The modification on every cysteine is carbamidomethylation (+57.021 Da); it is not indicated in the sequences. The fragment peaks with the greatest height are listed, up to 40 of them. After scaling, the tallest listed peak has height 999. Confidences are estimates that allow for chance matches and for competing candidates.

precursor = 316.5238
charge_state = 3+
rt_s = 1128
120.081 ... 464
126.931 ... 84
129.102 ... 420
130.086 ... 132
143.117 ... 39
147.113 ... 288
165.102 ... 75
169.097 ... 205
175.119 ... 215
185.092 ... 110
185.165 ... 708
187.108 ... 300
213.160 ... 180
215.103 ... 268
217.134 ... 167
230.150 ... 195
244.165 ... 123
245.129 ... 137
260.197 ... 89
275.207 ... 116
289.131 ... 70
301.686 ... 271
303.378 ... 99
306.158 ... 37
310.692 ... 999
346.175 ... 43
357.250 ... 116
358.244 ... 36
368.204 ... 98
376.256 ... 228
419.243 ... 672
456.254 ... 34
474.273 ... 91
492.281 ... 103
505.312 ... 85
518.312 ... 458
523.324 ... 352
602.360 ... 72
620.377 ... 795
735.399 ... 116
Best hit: IVDPFTKK [0.99]
Molecular formula: C45H74N10O12
Precursor error: +0.8 ppm
Organism: Stylophora pistillata
Neutral mass: 946.550 Da
Order taken from the database: I1-V2
Annotated peaks: 147.113 = y1, 275.207 = y2, 376.256 = y3, 523.324 = y4, 620.377 = y5, 310.692 = y5 2+, 735.399 = y6, 368.204 = y6 2+, 213.160 = b2, 129.102 = y1-H2O, 130.086 = y1-NH3, 358.244 = y3-H2O, 505.312 = y4-H2O, 602.360 = y5-H2O, 301.686 = y5-H2O 2+, 185.165 = a2, 187.108 = internal VD-CO, 215.103 = internal VD, 217.134 = internal PF-CO, 230.150 = internal TK, 245.129 = internal PF, 346.175 = internal PFT, 474.273 = internal PFTK, 120.081 = Imm-F

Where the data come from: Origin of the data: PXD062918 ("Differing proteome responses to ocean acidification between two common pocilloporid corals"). Organism of origin: Stylophora pistillata. Conditions of this sample: material: whole body tissue; treatment: seawater pCO2 ~940 ppm; time: 62 days; medium: seawater at 28 C; method: Q Exactive HF, label-free. Protein cleavage by trypsin. Fragmentation by HCD.